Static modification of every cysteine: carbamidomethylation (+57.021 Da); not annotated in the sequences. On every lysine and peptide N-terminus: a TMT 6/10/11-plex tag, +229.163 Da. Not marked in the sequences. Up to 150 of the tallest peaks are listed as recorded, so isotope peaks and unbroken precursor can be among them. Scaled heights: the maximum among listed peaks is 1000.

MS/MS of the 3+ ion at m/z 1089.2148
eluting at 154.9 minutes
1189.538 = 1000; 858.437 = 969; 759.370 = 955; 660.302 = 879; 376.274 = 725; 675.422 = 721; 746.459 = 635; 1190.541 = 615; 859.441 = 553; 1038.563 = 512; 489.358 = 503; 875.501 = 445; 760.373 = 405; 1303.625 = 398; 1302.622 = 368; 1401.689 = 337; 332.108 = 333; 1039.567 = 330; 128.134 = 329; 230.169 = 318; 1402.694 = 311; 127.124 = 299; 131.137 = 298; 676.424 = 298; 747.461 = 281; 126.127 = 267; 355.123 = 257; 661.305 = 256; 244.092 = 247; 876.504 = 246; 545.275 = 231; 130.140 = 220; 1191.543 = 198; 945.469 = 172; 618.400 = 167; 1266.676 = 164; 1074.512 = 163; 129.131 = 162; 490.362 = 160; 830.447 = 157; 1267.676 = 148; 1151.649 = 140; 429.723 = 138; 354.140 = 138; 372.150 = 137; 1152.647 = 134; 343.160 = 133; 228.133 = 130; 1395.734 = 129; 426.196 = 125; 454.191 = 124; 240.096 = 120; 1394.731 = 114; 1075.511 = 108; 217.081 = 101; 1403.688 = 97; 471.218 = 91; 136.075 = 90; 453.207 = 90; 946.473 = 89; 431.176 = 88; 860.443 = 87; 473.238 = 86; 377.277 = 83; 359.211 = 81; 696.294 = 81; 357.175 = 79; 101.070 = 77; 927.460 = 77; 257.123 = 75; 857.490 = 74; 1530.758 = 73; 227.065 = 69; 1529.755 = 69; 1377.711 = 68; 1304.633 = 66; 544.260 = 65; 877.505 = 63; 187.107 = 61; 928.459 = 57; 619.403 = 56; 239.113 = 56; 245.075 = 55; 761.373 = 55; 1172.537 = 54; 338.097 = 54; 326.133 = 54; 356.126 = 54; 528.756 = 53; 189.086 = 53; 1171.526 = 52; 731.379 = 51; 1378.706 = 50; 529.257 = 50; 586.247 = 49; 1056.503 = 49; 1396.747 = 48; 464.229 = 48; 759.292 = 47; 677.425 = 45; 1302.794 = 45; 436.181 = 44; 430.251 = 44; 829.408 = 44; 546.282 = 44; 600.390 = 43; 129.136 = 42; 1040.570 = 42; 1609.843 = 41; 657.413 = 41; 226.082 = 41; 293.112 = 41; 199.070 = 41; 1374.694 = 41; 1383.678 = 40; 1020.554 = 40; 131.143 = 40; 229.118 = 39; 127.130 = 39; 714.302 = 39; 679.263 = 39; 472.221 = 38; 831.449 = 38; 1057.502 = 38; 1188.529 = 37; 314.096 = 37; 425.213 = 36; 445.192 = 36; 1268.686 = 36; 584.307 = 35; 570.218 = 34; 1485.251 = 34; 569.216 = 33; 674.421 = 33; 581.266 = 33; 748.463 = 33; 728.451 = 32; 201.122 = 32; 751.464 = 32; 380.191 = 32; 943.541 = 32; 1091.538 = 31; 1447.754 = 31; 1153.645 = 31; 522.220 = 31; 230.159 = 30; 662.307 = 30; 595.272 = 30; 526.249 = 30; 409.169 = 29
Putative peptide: EADDVVSEDLVQQDVQDLYEAGELK, secure, 99%
PTMs: only the fixed ones
Elemental formula: C135[13C]8H227N31[15N]2O53
Calculated monoisotopic mass: 3264.6291 Da
Precursor error: -2.0 ppm
Matched intensity: 88%
Bonds covered: 22 of 24
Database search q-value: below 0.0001
Protein: Annexin (ANXA6, A0ABI7Y8N5)
Location: 234-258
Neutral mass: 3264.623 Da
Residues the ladder does not order: Q13-V15
Fragment ions:
imm. Q	101.07
reporter	126.13
reporter	127.12
reporter	127.13
reporter	128.13
reporter	129.13
reporter	129.14
reporter	130.14
reporter	131.14
reporter	131.14
imm. Y	136.08
internal-VS	187.11
internal-SE-CO	189.09
internal-SE-H2O	199.07
internal-DL-CO	201.12
internal-SE	217.08
internal-ED-H2O	227.07
internal-VQ	228.13
internal-DL	229.12
whole tag	230.17
internal-QD	244.09
internal-ED	245.08
internal-QQ	257.12
internal-YE	293.11
internal-SED-H2O	314.10
internal-SED	332.11
internal-QDV	343.16
internal-QDL	357.18
b1	359.21
internal-QQD	372.15
y1	376.27
y1 iso1	377.28
b2	430.25
internal-VSED	431.18
internal-SEDL	445.19
internal-VQQD	471.22
internal-VQQD iso1	472.22
y2	489.36
y2 iso1	490.36
b3	545.28
b3 iso1	546.28
y3-H2O	600.39
y3	618.40
y3 iso1	619.40
y4-H2O	657.41
b4	660.30
b4 iso1	661.31
b4 iso2	662.31
y4	675.42
y4 iso1	676.42
y4 iso2	677.43
y5-H2O	728.45
a5	731.38
y5	746.46
y5 iso1	747.46
y5 iso2	748.46
b5	759.37
b5 iso1	760.37
b5 iso2	761.37
a6	830.45
a6 iso1	831.45
y6-H2O	857.49
b6	858.44
b6 iso1	859.44
b6 iso2	860.44
y6	875.50
y6 iso1	876.50
y6 iso2	877.51
b7-H2O	927.46
b7-H2O iso1	928.46
b7	945.47
b7 iso1	946.47
y7-H2O	1020.55
y7	1038.56
y7 iso1	1039.57
y7 iso2	1040.57
b8-H2O	1056.50
b8-H2O iso1	1057.50
b8	1074.51
b8 iso1	1075.51
y8	1151.65
y8 iso1	1152.65
y8 iso2	1153.65
b9-H2O	1171.53
b9-H2O iso1	1172.54
b9	1189.54
b9 iso1	1190.54
b9 iso2	1191.54
y9	1266.68
y9 iso1	1267.68
y9 iso2	1268.69
b10	1302.62
b10 iso1	1303.63
b10 iso2	1304.63
y10-NH3	1377.71
y10-NH3 iso1	1378.71
b11-H2O	1383.68
y10	1394.73
y10 iso1	1395.73
y10 iso2	1396.75
b11	1401.69
b11 iso1	1402.69
b11 iso2	1403.69
b12	1529.76
b12 iso1	1530.76

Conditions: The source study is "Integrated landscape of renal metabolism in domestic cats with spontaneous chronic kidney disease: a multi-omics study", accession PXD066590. The origin of the sample is Felis catus. Protease: trypsin. Spectra were acquired on Orbitrap Fusion Lumos.